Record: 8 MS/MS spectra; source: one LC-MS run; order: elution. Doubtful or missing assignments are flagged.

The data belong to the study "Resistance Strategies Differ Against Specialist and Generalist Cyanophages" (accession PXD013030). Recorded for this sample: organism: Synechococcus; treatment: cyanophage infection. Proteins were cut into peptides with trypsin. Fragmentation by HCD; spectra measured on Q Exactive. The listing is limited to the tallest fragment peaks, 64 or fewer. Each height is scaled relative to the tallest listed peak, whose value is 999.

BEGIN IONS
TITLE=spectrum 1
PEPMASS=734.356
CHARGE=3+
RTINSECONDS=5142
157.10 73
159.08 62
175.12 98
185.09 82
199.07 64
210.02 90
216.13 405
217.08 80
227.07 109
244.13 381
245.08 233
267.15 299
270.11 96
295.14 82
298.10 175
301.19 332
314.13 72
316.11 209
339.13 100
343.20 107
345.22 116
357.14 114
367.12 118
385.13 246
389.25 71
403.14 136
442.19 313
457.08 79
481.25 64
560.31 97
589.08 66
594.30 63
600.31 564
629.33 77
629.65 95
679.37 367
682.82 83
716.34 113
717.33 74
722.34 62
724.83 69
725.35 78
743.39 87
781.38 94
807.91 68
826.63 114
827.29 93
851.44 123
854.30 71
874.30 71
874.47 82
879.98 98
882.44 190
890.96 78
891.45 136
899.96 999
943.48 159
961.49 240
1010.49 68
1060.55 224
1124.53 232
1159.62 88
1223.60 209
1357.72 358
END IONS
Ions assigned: 301.19 is y3 +PGK, 560.31 is y6 +AST, 961.49 is y9 +SEK[+57.0215], 481.25 is y9++, 1060.55 is y10 +V, 1159.62 is y11 +V, 1357.72 is y13 +PT, 679.37 is y13++, 743.39 is y14++ +Q, 807.91 is y15++ +E, 851.44 is y16++ +S, 899.96 is y17++ +P, 943.48 is y18++ +S, 245.08 is b2 +ED, 316.11 is b3 +A, 403.14 is b4 +S, 890.96 is y17-H2O++, 891.45 is y17-NH3++, 227.07 is b2-H2O, 298.10 is b3-H2O, 385.13 is b4-H2O, 827.29 is b8-NH3, 217.08 is a2, 157.10 is SP-CO internal, 159.08 is AS internal, 185.09 is SP internal, 314.13 is PSE internal, 442.19 is PSEQ internal
Leading candidate: EDASPSEQPTVVSEK[+57.0215]ASTPGK
Reliability: 60%
Next best: EDASPSEQPTVVSE[+57.0215]KASTPGK [15%]; other [25%]
The doubt is over which residue is modified.
Observed mass: 2200.046 Da

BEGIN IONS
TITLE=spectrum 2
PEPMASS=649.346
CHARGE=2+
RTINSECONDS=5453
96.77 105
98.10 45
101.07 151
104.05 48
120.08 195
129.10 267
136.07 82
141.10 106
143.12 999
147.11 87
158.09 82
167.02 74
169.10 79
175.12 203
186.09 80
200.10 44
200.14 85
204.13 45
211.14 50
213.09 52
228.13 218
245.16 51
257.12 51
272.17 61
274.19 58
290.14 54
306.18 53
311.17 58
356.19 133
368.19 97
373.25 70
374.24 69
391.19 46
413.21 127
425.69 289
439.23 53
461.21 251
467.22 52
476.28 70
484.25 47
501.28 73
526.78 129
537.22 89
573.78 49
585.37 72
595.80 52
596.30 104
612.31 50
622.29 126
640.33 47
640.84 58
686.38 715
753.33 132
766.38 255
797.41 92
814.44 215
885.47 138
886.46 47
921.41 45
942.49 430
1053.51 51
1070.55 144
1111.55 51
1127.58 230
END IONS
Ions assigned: 175.12 is y1 +R, 274.19 is y2 +V, 373.25 is y3 +V, 686.38 is y6 +PTD, 814.44 is y7 +Q, 885.47 is y8 +A, 942.49 is y9 +G, 1070.55 is y10 +Q, 1127.58 is y11 +G, 228.13 is b2 +[+57.0215]-LG, 356.19 is b3 +Q, 413.21 is b4 +G, 484.25 is b5 +A, 612.31 is b6 +Q, 158.09 is y1-NH3, 797.41 is y7-NH3, 526.78 is y10-H2O++, 467.22 is b5-NH3, 143.12 is a1, 200.14 is a2, 640.33 is precursor-H2O++, 186.09 is GQ internal, 200.10 is AQ internal, 257.12 is QGA internal, 101.07 is immonium Q, 640.84 is precursor-H2O++ isotope
Leading candidate: [+57.0215]-LGQGAQPTDVVR
Reliability: 85%
Next best: other [15%]
PTMs: carbamidomethylation on the N-terminus
Theoretical neutral mass: 1296.6786 Da
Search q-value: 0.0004
Observed mass: 1296.677 Da
Order not shown by the fragments: P7-D9

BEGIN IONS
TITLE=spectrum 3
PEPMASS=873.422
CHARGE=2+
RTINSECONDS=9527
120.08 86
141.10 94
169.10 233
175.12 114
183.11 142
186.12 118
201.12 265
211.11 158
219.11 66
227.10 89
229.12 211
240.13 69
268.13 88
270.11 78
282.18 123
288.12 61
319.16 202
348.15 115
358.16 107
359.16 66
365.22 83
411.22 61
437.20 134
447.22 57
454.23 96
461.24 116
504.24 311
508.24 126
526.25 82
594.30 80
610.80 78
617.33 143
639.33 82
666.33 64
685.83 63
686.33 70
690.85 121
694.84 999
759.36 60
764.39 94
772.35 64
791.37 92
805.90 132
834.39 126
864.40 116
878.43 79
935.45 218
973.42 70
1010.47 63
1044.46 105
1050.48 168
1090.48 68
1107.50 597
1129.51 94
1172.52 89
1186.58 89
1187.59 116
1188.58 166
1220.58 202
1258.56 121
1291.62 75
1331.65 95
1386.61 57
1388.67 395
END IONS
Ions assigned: no ion series assigned
Leading candidate: unassigned
Observed mass: 1744.829 Da

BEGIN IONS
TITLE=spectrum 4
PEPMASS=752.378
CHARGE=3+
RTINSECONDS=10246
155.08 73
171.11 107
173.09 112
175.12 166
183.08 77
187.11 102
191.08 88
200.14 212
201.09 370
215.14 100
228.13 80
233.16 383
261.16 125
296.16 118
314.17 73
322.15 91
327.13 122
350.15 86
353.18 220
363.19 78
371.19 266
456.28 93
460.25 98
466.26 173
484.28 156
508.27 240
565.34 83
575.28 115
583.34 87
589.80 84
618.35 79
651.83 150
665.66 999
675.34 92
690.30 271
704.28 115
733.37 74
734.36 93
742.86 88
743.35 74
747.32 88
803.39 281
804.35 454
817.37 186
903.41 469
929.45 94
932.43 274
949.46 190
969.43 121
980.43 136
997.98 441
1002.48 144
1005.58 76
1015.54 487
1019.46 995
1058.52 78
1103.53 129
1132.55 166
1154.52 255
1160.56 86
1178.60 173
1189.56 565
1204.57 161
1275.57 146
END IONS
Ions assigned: 363.19 is y3 +SEK, 618.35 is y6 +GVV, 733.37 is y7 +D, 1015.54 is y9 +PK[+57.0215], 508.27 is y9++, 1178.60 is y10 +Y, 589.80 is y10++, 949.46 is y17++, 997.98 is y18++ +P, 665.66 is y18+++, 261.16 is b2 +IF, 817.37 is b8, 173.09 is y3-H2O++, 233.16 is a2, 327.13 is PGGD internal, 371.19 is DGVV internal
Leading candidate: IFPGGDTEFLYPK[+57.0215]DGVVSEK
Reliability: 40%
Next best: other [60%]
Observed mass: 2254.112 Da

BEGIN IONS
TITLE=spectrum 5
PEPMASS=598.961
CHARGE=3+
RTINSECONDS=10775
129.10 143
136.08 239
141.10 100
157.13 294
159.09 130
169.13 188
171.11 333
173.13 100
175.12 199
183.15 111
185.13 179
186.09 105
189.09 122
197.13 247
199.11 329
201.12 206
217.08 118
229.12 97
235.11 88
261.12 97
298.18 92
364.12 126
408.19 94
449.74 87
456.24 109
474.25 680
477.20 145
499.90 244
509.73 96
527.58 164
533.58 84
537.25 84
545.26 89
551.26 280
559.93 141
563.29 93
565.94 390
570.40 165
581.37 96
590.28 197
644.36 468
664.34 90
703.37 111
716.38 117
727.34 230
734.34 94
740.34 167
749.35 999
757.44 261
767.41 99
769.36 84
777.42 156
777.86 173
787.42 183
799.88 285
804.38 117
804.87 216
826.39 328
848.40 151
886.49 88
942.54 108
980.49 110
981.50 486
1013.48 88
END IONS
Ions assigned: 175.12 is y1 +R, 563.29 is y5, 664.34 is y6 +T, 777.42 is y7 +L, 749.35 is y14++, 499.90 is y14+++, 799.88 is y15++ +T, 533.58 is y15+++, 848.40 is y16++ +P, 565.94 is y16+++, 197.13 is b2 +VP, 298.18 is b3 +T, 740.34 is y14-H2O++, 169.13 is a2
Leading candidate: VPTPNVSAVDLTFGPSR + a calcium ion in place of two protons (+37.947 Da) (site open)
Reliability: 40%
Next best: other [60%]
Observed mass: 1793.861 Da

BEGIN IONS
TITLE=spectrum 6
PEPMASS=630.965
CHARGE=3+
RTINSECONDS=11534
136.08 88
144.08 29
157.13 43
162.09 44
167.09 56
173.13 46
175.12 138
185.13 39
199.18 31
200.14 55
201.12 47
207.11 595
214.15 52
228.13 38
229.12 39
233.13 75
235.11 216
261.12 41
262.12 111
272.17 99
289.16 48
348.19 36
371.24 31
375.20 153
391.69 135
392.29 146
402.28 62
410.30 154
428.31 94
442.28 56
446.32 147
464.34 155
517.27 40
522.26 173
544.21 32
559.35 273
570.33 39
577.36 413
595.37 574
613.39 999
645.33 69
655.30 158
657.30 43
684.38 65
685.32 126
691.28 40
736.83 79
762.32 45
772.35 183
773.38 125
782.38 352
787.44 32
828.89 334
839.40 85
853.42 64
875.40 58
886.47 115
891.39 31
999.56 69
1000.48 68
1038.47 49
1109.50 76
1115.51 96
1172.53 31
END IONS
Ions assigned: 175.12 is y1 +R, 375.20 is y3 +AE, 522.26 is y4 +F, 782.38 is y6 +PY, 391.69 is y6++, 853.42 is y7 +A, 1000.48 is y8 +F, 1115.51 is y9 +D, 655.30 is y10++ +H[+57.0215], 736.83 is y11++ +Y, 772.35 is y12++ +A, 828.89 is y13++ +I, 235.11 is b2 +SF, 348.19 is b3 +I, 891.39 is b7, 1038.47 is b8 +F, 1109.50 is b9 +A, 207.11 is a2, 544.21 is AYH[+57.0215]D internal, 136.08 is immonium Y
Leading candidate: SFIAYH[+57.0215]DFAPYFAER
Reliability: 65%
Next best: SFIAYHD[+57.0215]FAPYFAER [5%]; other [30%]
The doubt is over which residue is modified.
Observed mass: 1889.873 Da

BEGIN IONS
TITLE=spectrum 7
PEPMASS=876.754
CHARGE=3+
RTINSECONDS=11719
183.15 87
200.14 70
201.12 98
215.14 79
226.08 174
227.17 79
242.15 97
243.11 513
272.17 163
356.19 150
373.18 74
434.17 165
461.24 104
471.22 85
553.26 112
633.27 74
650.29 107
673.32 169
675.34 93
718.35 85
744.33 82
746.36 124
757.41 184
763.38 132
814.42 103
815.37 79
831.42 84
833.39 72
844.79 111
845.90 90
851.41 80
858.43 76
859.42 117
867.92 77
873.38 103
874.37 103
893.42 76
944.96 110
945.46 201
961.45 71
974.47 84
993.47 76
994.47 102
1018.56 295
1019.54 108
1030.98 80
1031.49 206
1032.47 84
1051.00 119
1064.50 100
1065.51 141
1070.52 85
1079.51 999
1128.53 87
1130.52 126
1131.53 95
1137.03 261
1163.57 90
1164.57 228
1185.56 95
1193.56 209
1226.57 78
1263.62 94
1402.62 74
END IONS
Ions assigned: 757.41 is y7, 944.96 is y16++, 1030.98 is y18++ +GD, 1079.51 is y19++ +P, 1137.03 is y20++ +D, 1193.56 is y21++ +I, 243.11 is b2 +NQ, 356.19 is b3 +I, 471.22 is b4 +D, 200.14 is y2-H2O, 201.12 is y2-NH3, 814.42 is y14-H2O++, 993.47 is y17-H2O++, 1070.52 is y19-H2O++, 1128.53 is y20-NH3++, 226.08 is b2-NH3, 945.46 is y16++ isotope
Leading candidate: NQIDPGDGE[+57.0215]DRDLFELPAEELAK
Reliability: 10%
Next best: NQIDPGDGEDRDLFE[+57.0215]LPAEELAK [10%]; NQIDPGDGED[+57.0215]RDLFELPAEELAK [10%]; NQIDPGDGEDRD[+57.0215]LFELPAEELAK [10%]; other [60%]
The doubt is over which residue is modified.
Observed mass: 2627.240 Da

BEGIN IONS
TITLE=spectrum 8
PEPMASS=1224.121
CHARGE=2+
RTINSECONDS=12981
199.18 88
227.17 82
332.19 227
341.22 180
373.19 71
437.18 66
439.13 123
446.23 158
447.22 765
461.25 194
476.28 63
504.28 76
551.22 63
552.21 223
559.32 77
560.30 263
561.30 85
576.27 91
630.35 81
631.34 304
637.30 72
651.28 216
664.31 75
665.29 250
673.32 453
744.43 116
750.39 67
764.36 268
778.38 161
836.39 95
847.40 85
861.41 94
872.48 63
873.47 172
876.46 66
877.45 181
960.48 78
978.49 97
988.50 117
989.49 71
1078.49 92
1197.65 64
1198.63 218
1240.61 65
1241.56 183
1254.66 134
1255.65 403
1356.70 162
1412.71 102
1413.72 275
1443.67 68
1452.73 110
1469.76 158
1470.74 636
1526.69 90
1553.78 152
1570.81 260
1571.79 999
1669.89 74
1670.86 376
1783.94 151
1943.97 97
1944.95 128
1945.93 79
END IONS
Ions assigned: 332.19 is y3 +GQK, 447.22 is y4 +N[+0.9840], 560.30 is y5 +I, 631.34 is y6 +A, 744.43 is y7 +L, 873.47 is y8 +E, 988.50 is y9 +D, 1198.63 is y11 +PL, 1255.65 is y12 +G, 1356.70 is y13 +T, 1413.72 is y14 +G, 1470.74 is y15 +G, 1571.79 is y16 +T, 1670.86 is y17 +V, 1783.94 is y18 +L, 1943.97 is y19 +C[+57.0215], 227.17 is b2 +LI, 341.22 is b3 +N, 504.28 is b4 +Y, 664.31 is b5 +C[+57.0215], 876.46 is b7 +LV, 1452.73 is y15-H2O, 1553.78 is y16-H2O, 960.48 is b8-NH3, 199.18 is a2, 476.28 is a4, 373.19 is C[+57.0215]LV internal, 437.18 is YC[+57.0215]L internal, 551.22 is INYC[+57.0215] internal
Leading candidate: LINYC[+57.0215]LVTGGTGPLDELAIN[+0.9840]GQK
Reliability: 98%
PTMs: carbamidomethylation on C5 and deamidation on N20
Theoretical neutral mass: 2446.2414 Da
Observed mass: 2446.227 Da
Order not shown by the fragments: P13-L14, G21-K23